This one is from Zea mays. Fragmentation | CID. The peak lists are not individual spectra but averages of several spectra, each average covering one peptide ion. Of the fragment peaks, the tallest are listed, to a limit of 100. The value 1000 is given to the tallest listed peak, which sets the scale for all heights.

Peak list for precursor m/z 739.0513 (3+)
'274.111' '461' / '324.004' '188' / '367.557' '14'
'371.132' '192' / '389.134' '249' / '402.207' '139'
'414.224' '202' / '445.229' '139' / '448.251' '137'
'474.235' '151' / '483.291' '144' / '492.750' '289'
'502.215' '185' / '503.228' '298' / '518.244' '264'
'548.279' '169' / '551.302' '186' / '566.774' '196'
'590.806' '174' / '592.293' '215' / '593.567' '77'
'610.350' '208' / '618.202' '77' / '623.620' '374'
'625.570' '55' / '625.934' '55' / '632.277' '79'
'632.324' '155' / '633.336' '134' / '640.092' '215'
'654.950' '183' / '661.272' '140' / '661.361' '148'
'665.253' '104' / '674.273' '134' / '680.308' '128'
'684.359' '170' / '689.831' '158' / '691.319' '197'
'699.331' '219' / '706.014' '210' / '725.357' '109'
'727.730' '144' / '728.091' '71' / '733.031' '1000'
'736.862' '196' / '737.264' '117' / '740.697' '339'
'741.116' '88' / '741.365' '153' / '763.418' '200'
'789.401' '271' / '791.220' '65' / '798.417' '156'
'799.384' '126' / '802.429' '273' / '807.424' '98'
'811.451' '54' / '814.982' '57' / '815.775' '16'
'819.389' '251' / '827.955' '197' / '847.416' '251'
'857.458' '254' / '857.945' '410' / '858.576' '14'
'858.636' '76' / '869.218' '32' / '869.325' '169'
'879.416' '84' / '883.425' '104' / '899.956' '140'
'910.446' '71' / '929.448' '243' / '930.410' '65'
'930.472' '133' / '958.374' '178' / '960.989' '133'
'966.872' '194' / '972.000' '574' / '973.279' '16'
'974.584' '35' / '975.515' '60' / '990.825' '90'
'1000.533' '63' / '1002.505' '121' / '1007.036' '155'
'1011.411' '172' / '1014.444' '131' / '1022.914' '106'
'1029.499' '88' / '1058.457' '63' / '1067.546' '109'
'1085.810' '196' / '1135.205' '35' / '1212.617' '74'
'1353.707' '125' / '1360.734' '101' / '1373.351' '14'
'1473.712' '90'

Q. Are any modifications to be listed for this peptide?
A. Yes. Modification(s): oxidation on W1.

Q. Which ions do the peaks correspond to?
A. 445.229 y4 | 592.293 y5 | 802.429 y7 | 566.774 y10^2+ | 736.862 y14^2+ | 857.458 y16^2+ | 1007.036 y19^2+ | 274.111 b2 | 389.134 b3 | 502.215 b4 | 492.750 b9^2+ | 371.132 b3-18 | 733.031 parent-18^3+ | 857.945 y16^2+ 13C

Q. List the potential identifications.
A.
1. W[+15.9949]ADIIKPGSVNTDPIFPSNK - high